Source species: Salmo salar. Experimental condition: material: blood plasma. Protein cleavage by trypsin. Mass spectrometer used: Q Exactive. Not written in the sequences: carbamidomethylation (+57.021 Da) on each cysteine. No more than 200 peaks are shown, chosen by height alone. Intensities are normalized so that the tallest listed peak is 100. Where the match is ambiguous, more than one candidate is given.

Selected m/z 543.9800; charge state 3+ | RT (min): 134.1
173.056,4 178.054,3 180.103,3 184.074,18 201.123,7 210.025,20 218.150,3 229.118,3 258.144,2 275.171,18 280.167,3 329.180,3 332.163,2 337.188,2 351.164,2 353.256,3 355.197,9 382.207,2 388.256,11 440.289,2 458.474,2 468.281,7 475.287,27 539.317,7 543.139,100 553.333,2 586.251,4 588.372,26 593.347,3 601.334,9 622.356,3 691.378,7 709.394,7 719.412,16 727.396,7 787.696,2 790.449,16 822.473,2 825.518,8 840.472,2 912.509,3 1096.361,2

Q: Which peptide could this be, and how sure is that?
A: SPLGIATSLAMLSLGAK
Certainty: 99%

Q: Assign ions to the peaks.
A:
475.287: y5
588.372: y6
275.171: y3
790.449: y8
719.412: y7
388.256: y4
355.197: b4
727.396: b8
709.394: b8-H2O
201.123: y2-NH3
539.317: b6
468.281: b5
622.356: b7-H2O
218.150: y2
329.180: SLGA internal
280.167: b3-H2O
258.144: y3-NH3
440.289: a5
553.333: PLGIAT internal
822.473: b9-H2O
332.163: MLS internal
337.188: b4-H2O

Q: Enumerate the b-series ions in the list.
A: b4, b5, b6 and b8.